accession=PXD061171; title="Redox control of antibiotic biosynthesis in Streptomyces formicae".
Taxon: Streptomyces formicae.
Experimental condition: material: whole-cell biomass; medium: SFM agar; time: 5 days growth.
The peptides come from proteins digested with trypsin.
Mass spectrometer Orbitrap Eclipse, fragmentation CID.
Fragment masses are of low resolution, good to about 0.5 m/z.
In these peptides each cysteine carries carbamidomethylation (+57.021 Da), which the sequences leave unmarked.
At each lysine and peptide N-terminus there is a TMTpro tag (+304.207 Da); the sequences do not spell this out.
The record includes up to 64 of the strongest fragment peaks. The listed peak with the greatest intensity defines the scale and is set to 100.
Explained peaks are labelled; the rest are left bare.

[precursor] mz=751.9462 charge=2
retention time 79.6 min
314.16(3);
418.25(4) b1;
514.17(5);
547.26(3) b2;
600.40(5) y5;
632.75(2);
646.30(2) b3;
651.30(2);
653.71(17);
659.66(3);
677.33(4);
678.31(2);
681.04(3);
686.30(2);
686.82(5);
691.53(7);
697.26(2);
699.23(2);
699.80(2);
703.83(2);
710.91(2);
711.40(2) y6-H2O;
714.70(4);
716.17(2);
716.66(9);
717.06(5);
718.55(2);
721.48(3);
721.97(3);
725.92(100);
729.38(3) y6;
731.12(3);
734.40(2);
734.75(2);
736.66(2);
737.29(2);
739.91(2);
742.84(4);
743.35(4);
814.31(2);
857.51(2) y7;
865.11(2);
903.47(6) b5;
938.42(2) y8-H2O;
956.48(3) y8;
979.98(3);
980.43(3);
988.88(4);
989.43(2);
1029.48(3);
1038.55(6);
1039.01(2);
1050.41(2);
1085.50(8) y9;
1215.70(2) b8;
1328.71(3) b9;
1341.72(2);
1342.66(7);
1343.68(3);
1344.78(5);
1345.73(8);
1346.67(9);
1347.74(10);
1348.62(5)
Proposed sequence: IEVQELAQLR
Confidence in the match: 0.90
PTMs: only the fixed ones
Formula: C60[13C]7H116N16[15N]2O20
Calculated mass: 1501.8789 Da
Precursor mass error: -0.7 ppm
Explained intensity: 14%
Cleavages seen: 7 of 9
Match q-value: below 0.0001
Taxon: Streptomyces formicae
Measured neutral mass: 1501.878 Da
Residues the ladder does not order: L6-Q8